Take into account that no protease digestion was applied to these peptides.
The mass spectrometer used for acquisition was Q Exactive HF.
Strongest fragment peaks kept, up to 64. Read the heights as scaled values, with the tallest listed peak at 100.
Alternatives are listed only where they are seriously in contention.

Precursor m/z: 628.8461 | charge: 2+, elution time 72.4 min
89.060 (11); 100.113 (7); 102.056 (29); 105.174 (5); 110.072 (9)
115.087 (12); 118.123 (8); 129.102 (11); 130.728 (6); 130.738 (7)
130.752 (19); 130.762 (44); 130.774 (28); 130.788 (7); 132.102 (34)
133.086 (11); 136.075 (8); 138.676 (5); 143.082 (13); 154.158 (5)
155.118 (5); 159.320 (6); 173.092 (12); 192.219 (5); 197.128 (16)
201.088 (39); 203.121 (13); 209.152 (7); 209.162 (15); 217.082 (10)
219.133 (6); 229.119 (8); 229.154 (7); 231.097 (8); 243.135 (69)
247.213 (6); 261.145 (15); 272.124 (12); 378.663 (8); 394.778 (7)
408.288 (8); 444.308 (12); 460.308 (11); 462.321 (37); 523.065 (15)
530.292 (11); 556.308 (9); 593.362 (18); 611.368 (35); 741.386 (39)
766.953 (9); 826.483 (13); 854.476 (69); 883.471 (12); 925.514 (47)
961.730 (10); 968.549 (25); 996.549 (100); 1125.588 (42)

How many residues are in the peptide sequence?
Number of residues: 11.

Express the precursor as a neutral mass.
M = (m/z − 1.00728) × 2 = 1255.678 Da.

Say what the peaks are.
132.102: y1; 261.145: y2; 229.119: b2; 741.386: b6; 854.476: b7; 925.514: b8; 996.549: b9; 1125.588: b10; 243.135: y2-H2O; 826.483: a7; 968.549: a9; 115.087: internal AA-CO; 143.082: internal AA; 173.092: internal AE-CO; 201.088: internal AE; 272.124: internal AAE; 102.056: imm(E)

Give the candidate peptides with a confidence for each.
{"VENRELIAAEL": "secure"}